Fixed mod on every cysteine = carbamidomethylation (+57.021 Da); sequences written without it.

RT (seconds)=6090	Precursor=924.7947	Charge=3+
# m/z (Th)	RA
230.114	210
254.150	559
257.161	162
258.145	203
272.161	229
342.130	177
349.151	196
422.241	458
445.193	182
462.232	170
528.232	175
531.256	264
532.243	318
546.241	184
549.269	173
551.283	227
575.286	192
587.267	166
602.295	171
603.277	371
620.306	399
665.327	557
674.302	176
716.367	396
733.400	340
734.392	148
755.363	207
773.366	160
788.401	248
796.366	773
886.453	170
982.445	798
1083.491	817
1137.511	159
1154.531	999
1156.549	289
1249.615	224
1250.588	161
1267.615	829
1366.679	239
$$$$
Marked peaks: int(TQ) 230.114 | b3-H2O 254.150 | y2-H2O 257.161 | y2-NH3 258.145 | b3 272.161 | int(YNA) 349.151 | y3 422.241 | int(SVEE) 445.193 | int(LYNA) 462.232 | b5-H2O 531.256 | b5-NH3 532.243 | b5 549.269 | y4 551.283 | b6-H2O 602.295 | b6-NH3 603.277 | b6 620.306 | y5 665.327 | b7-NH3 716.367 | y6 796.366 | y7 982.445 | y8 1083.491 | y9-NH3 1137.511 | y9 1154.531 | y10-H2O 1249.615 | y10-NH3 1250.588 | y10 1267.615 | y11 1366.679
Assignment: ASLYNAISVEETQVLATWMNEFQK
ID confidence: very high
Could also be: n/a
Modified residues: none; Formula: C124H190N30O40S; Mass error: +5.3 ppm; Bonds covered: 12 of 23; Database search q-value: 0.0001; Neutral mass: 2771.362 Da

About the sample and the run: Cleavage enzyme: trypsin. Acquired with HCD fragmentation.